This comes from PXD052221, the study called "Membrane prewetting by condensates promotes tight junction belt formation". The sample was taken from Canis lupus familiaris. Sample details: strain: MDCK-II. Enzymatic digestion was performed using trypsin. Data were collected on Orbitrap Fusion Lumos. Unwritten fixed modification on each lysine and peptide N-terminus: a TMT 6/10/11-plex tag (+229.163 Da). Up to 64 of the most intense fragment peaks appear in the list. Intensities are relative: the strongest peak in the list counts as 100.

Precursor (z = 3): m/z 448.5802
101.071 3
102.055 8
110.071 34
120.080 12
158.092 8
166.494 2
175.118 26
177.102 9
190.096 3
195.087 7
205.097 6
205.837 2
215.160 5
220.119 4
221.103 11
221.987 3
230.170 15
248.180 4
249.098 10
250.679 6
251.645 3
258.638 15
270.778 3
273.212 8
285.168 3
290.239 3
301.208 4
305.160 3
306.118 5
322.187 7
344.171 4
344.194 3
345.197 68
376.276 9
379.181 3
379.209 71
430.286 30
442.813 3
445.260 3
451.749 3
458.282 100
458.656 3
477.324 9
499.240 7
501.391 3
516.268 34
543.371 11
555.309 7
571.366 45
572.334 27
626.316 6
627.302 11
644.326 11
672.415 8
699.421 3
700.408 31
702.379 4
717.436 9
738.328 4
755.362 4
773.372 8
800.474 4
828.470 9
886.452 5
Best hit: DLLEQHGFR
Chance of being right: 99%
Next best: n/a
Modified residues: only the fixed ones; Monoisotopic mass: 1342.7196 Da; Precursor mass error: -0.6 ppm; Intensity explained: 77%; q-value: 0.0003; Protein: Acetylserotonin O-methyltransferase like (ASMTL, A0A8I3S591); Position in protein: 592-600; Protein's organism: Canis lupus; Neutral mass: 1342.719 Da; Order not fixed by the main ion series: none
Identified fragments:
mz,ion
101.071,imm(Q)
102.055,imm(E)
110.071,imm(H)
120.080,imm(F)
158.092,y1-NH3
175.118,y1
177.102,int. GF-CO
195.087,int. HG
205.097,int. GF
230.170,whole tag
258.638,y4^2
305.160,y2-NH3
322.187,y2
345.197,b1
379.209,y3
430.286,a2
458.282,b2
499.240,y4-NH3
516.268,y4
543.371,a3
571.366,b3
627.302,y5-NH3
644.326,y5
672.415,a4
700.408,b4
755.362,y6-H2O
773.372,y6
800.474,a5
828.470,b5
886.452,y7